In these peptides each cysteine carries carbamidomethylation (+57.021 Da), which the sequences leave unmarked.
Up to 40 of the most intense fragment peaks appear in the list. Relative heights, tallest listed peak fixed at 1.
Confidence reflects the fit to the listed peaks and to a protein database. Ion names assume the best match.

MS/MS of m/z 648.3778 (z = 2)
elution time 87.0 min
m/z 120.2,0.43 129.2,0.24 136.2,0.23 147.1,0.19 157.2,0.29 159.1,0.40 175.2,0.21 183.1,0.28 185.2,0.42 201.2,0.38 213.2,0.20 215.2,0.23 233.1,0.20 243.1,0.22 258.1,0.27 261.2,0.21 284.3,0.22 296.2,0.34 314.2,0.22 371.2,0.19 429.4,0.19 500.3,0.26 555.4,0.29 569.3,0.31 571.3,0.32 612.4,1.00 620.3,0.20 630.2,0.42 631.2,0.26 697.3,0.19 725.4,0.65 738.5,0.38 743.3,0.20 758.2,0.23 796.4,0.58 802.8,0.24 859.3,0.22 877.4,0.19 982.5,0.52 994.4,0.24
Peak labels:
175.2: y1
555.4: y5
612.4: y6
725.4: y7
796.4: y8
982.5: y9
201.2: b2
314.2: b3
500.3: b4
571.3: b5
157.2: y1-H2O
183.1: b2-H2O
296.2: b3-H2O
159.1: W immonium
Proposed peptide: (+42.01)-ASIWALGPLVAR
Probability correct: 75%
Alternatives: none of these (25%)

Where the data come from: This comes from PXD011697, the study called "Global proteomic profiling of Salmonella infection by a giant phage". Species: Salmonella phage SPN3US. Experimental condition: material: cells; medium: M9CA medium with glucose. Digest: trypsin. Data were collected on Orbitrap Fusion Lumos. Fragment m/z values are accurate only to about 0.5.